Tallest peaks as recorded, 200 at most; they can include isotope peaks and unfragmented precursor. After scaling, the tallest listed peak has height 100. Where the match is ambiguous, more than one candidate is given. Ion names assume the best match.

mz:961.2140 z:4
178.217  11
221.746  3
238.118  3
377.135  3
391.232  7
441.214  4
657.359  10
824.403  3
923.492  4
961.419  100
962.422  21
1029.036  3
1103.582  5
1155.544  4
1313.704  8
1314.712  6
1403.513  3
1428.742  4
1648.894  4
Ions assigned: 391.232 is y3 +PFK, 1103.582 is y10, 1313.704 is y12 +PL, 657.359 is y12 2+, 1428.742 is y13 +D, 1403.513 is b14, 1314.712 is y12 isotope
Possible identities:
* GVGSDDGEDENRGDIPASISLSEIDPLGQGNDKLPFK, probability 0.60

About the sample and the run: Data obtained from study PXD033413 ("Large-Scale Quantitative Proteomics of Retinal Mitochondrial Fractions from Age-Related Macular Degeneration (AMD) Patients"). Sampled organism(s): Homo sapiens. Experimental condition: material: retinal pigment epithelium, organelle-enriched fraction; clinical group: early AMD (Minnesota Grading System stage 2). Peptides were produced with trypsin as the protease. The mass spectrometer was Orbitrap Fusion Lumos.